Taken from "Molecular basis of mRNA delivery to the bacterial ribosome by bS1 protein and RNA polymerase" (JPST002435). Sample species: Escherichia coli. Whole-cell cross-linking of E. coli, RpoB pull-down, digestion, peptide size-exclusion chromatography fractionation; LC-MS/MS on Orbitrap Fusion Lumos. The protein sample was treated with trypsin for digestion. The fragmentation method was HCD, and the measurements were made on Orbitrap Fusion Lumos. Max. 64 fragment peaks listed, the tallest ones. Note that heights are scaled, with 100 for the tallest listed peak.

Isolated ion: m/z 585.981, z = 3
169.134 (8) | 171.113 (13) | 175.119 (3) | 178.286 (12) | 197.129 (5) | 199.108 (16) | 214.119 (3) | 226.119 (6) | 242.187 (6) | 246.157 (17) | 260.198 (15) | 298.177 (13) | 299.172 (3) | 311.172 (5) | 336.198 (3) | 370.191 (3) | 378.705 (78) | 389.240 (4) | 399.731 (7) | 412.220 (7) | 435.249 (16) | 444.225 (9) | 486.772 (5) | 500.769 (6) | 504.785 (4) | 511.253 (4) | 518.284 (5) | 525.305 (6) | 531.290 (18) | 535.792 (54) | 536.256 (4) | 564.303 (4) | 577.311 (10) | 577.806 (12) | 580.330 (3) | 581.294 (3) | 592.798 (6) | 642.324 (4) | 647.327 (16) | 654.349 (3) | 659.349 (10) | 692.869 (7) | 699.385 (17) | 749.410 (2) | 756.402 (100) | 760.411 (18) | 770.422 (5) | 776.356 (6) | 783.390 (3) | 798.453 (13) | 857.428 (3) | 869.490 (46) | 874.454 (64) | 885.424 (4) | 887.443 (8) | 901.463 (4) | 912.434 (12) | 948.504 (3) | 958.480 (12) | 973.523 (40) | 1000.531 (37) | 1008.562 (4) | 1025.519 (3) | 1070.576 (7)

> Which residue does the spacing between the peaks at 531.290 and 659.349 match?
For a gap of 128.059, the match is glutamine (Q), with residue mass 128.059.

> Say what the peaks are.
175.119 = y1+; 246.157 = y2+; 531.290 = y5+; 659.349 = y6+; 756.402 = y7+; 378.705 = y7++; 887.443 = y8+; 444.225 = y8++; 958.480 = y9+; 699.385 = b6+; 798.453 = b7+; 399.731 = b7++; 869.490 = b8+; 435.249 = b8++; 1000.531 = b9+; 500.769 = b9++; 642.324 = y6-NH3+; 370.191 = y7-NH3++; 577.311 = y11-NH3++; 171.113 = internal-VA; 226.119 = internal-PQ; 299.172 = internal-QGL; 511.253 = internal-PQGLD

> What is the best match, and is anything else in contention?
VKGDWLVAMPQGLDAR
Estimated confidence: firm

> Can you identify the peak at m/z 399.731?
Peak at m/z 399.731, assigned b7++: the first 7 residues (VKGDWLV), charge 2+.